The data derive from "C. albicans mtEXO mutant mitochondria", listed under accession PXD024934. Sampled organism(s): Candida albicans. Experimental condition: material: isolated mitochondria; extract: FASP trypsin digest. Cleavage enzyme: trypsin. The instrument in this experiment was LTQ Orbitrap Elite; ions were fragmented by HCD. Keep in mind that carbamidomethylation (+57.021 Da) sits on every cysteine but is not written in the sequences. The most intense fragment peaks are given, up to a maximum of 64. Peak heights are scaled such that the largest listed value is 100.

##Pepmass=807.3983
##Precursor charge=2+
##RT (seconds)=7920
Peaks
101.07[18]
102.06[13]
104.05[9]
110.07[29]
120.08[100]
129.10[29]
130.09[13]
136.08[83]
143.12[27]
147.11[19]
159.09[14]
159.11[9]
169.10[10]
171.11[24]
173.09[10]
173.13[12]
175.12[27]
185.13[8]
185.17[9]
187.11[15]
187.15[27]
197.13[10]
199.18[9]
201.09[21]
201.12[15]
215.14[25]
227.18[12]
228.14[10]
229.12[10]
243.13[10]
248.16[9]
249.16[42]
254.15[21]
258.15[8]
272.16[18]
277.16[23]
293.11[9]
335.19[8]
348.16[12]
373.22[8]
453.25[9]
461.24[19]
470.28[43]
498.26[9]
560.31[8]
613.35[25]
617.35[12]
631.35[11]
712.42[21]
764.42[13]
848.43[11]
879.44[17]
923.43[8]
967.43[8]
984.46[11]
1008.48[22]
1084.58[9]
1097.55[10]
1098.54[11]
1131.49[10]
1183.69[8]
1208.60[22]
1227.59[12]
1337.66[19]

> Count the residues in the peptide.
13 amino acid residues.

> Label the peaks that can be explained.
120.08	imm F
136.08	imm Y
470.28	y4
249.16	a2
175.12	y1
277.16	b2
1208.60	y10
1008.48	y8
1337.66	y11
879.44	y7
764.42	y6
102.06	imm E
617.35	y5
453.25	y4-NH3
373.22	y3

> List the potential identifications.
1. IYESLEDFFPPTR	secure